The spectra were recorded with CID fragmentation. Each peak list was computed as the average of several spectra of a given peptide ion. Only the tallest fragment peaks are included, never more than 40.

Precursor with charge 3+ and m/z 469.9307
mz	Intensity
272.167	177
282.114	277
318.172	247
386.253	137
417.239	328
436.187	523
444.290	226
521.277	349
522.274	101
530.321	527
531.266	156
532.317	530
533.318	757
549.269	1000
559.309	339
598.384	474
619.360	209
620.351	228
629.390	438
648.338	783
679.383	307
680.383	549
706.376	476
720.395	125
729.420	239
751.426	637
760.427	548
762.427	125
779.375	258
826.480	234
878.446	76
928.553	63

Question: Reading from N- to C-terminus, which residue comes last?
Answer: It is lysine (K).

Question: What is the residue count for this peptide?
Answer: The peptide has 14 residues.

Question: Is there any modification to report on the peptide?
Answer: Nope.

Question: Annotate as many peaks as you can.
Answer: {"318.17": "y3", "417.24": "y4", "530.32": "y5", "629.39": "y6", "760.43": "y7", "282.11": "b3", "436.19": "b5", "549.27": "b6", "648.34": "b7", "779.38": "b8", "878.45": "b9", "521.28": "a6", "620.35": "a7", "522.27": "a6+i"}

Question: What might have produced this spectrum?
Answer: HGSPGIVMVLVGNK
Confidence: 99%
Lower-ranked matches: none

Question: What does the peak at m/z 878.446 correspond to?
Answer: That's b9 at m/z 878.446, in other words the first 9 residues (HGSPGIVMV), charge 1+.

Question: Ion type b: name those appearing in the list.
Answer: b3, b5, b6, b7, b8 and b9.

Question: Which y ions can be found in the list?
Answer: y3, y4, y5, y6 and y7.